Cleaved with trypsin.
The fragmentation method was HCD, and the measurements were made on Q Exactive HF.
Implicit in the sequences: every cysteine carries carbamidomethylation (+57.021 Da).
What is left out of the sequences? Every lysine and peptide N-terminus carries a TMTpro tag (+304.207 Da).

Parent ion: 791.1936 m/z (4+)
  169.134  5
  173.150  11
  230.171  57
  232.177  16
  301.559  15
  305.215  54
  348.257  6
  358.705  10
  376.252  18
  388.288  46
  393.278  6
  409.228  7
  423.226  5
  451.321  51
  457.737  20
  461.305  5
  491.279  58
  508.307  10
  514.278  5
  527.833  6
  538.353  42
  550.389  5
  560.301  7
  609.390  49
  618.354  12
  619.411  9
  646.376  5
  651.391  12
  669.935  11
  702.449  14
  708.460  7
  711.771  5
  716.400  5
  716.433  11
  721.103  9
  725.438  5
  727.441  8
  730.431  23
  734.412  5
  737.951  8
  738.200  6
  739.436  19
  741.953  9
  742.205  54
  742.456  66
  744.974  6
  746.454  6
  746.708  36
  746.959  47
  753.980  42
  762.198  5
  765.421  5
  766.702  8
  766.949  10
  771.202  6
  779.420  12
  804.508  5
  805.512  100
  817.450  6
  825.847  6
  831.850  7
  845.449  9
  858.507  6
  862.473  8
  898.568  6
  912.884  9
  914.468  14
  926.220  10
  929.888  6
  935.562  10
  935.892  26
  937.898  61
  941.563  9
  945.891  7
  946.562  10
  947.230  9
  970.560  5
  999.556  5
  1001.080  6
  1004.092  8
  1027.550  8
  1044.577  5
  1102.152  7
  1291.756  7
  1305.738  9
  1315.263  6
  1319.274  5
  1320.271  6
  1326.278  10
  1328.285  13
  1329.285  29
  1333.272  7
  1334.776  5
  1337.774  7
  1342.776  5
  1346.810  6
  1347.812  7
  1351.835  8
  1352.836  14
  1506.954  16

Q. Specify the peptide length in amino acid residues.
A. Its length is 17 residues.

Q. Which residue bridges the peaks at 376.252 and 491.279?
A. Taking the difference yields 115.027, in agreement with aspartate (D), residue mass 115.027.

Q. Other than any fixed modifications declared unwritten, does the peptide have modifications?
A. Yes. Mods: phosphorylation on S3 and phosphorylation on S6.

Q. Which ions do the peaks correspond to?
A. whole tag 305.215, a(1) 348.257, b(4)-H3PO4++ 358.705, b(1) 376.252, b(5)-H3PO4++ 423.226, y(1) 451.321, b(2) 491.279, y(2) 538.353, b(3)-H3PO4 560.301, y(3) 609.390, y(6)++ 619.411, y(7)++ 669.935, KPAT internal 702.449, y(4) 708.460, b(4)-H3PO4 716.400, y(9)-H2O++ 744.974, y(9)++ 753.980, precursor-H3PO4++++ 766.702, precursor-H3PO4++++ 13C 766.949, b(8)-H3PO4++ 779.420, y(5) 805.512, b(5)-H3PO4 845.449, PATKPV internal 898.568, y(9) 1506.954

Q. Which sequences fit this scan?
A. ADS(ph)RES(ph)LKPATKPVASK (confidence 0.99)

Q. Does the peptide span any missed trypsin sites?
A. 1: after R4.